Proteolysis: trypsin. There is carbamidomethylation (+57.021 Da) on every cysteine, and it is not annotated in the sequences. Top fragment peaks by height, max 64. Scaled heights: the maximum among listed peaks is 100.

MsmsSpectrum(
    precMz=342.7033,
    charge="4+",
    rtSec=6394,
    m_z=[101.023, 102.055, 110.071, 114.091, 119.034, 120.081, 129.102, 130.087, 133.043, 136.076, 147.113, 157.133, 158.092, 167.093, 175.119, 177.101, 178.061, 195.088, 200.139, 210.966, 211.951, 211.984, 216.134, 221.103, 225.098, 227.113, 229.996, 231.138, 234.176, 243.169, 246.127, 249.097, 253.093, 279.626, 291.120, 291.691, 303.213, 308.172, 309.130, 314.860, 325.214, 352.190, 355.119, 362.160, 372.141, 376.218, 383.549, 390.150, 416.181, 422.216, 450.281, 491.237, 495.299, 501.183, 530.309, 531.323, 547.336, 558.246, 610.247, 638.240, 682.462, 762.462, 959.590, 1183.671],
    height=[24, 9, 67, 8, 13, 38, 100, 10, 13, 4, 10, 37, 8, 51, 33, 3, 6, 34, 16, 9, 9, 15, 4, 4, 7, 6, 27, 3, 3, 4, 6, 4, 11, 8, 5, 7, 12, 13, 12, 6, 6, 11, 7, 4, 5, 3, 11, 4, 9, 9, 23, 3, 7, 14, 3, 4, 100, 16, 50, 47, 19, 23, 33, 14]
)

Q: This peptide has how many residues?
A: Peptide length = 12 residues.

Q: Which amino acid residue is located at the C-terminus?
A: The residue is arginine (R).

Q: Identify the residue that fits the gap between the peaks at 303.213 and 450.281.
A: The distance between the peaks is 147.068, which fits the residue mass of phenylalanine (F), 147.068.

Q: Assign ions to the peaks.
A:
175.119,y_1
303.213,y_2
450.281,y_3
547.336,y_4
762.462,y_6
495.299,y_8++
376.218,y_9+++
1183.671,y_10
158.092,y_1-NH3
530.309,y_4-NH3
157.133,a_2
308.172,internal IGH
309.130,internal GHN
422.216,internal IGHN
110.071,immonium H
120.081,immonium F

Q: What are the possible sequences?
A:
  AIGHNISKPFKR: very high

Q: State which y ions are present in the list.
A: y1, y2, y3, y4, y6, y8, y9 and y10.

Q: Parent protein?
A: Aspartate--tRNA(Asp/Asn) ligase (aspS, A0ABD7CCE3, Helicobacter pylori), residues 258 to 269.